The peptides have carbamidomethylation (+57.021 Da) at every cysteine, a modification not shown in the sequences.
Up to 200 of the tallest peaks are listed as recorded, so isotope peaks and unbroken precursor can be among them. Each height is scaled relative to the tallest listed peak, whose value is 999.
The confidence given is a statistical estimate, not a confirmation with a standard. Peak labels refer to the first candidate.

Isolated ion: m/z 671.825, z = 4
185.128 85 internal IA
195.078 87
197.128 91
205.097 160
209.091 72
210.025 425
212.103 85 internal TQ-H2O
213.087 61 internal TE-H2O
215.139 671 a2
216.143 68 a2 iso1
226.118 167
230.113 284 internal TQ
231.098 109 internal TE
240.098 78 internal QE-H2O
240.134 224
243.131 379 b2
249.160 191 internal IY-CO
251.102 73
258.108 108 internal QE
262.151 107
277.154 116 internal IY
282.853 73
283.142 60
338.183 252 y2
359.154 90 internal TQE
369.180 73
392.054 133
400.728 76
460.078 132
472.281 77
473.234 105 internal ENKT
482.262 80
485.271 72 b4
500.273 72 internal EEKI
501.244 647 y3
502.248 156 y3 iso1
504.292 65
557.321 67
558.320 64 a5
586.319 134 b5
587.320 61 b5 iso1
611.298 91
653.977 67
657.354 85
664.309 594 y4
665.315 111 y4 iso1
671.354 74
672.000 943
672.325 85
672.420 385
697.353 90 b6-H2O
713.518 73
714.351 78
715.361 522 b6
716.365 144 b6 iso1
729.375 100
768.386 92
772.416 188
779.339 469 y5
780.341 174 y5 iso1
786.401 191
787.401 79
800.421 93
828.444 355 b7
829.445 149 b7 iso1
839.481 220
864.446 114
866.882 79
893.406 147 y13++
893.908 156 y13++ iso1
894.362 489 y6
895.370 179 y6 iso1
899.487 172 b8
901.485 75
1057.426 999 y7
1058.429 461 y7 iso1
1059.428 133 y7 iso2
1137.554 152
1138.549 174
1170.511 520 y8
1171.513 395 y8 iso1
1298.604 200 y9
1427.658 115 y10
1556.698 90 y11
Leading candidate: LENKTEIATQEEKIYDDYYYR
Posterior probability: 99%
Competing matches: none
Modified residues: none; Elemental formula: C120H178N28O42; Theoretical neutral mass: 2683.2653 Da; Intensity explained: 65%; From protein: Enoyl-CoA hydratase/isomerase domain-containing protein (LtaPh_3633800, A0A640KUU3); Position in protein: 1077-1097; Stretches of unproven order: L1-E2, N3-K4, T9-Q10, Y20-R21

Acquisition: The study's record names Leishmania tarentolae and Trypanosoma cruzi cruzi. Proteins precipitated in cold ammonium acetate/methanol, digested with trypsin, analysed by nanoLC-MS/MS on a Q Exactive Plus with EASY-nanoLC 1000, label-free. Digested with trypsin. Precursor fragmentation: HCD.